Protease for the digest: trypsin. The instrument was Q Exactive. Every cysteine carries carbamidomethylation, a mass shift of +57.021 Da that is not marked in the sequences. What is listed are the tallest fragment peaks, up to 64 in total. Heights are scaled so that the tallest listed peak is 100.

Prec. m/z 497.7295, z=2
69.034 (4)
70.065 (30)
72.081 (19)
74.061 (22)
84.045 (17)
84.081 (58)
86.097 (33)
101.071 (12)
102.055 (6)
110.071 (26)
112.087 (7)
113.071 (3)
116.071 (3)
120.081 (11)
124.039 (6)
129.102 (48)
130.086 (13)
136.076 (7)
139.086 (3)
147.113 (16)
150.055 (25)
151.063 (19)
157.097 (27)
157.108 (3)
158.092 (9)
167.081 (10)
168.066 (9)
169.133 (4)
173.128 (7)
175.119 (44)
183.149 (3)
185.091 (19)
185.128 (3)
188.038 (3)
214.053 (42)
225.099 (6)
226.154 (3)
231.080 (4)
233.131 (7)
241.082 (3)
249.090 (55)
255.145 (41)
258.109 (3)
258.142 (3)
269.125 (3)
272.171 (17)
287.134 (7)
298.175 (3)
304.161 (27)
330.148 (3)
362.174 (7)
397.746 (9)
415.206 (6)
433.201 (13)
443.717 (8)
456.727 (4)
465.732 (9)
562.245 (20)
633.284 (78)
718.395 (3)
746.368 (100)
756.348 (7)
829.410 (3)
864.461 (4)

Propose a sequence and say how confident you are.
TM(ox)IAEEER (99%)

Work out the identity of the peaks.
746.368 = y6+, 633.284 = y5+, 249.090 = b2+, 175.119 = y1+, 86.097 = imm(L/I), 304.161 = y2+, 74.061 = a1+, 185.091 = b2-CH4SO+, 84.045 = imm(E-H2O), 433.201 = y3+, 465.732 = parent-CH4SO++, 158.092 = y1-NH3+, 112.087 = imm(R-NH3), 287.134 = y2-NH3+, 362.174 = b3+, 102.055 = imm(E), 231.080 = b2-H2O+, 829.410 = y7-CH4SO+, 185.128 = IA internal, 298.175 = b3-CH4SO+, 157.108 = y1-H2O+

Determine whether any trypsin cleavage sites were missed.
None.